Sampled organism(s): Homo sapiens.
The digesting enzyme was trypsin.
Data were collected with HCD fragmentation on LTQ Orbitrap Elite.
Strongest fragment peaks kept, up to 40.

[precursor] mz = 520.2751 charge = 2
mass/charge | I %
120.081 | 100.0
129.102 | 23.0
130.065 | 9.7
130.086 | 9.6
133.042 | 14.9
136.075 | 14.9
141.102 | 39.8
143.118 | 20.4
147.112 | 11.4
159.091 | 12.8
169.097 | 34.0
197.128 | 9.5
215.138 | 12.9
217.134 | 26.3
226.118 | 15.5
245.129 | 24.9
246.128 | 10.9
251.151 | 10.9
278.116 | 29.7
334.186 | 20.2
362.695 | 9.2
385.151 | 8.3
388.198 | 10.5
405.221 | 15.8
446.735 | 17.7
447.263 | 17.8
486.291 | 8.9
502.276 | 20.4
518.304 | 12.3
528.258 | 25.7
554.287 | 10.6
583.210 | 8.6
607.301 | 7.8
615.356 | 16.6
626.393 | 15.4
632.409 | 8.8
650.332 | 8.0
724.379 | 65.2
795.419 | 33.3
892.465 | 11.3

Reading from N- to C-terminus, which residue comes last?
It is valine (V).

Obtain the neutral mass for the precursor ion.
Taking the proton mass 1.00728 off the m/z and then multiplying by 2 gives 1038.536 Da.

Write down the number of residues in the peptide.
9 residues in total.

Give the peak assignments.
278.116 = y2; 528.258 = y4; 724.379 = y6; 362.695 = y6(2+); 795.419 = y7; 892.465 = y8; 446.735 = y8(2+); 245.129 = b2; 217.134 = a2; 141.102 = int PA-CO; 169.097 = int PA; 197.128 = int PV; 251.151 = int HI; 334.186 = int PVH; 405.221 = int APVH; 502.276 = int PAPVH; 607.301 = int PVHIC[+57.0215]; 615.356 = int PAPVHI; 120.081 = immonium F; 133.042 = immonium C(cam)

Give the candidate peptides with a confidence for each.
FPAPVHIC[+57.0215]V
Confidence: almost certain

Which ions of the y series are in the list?
y2, y4, y6, y7 and y8.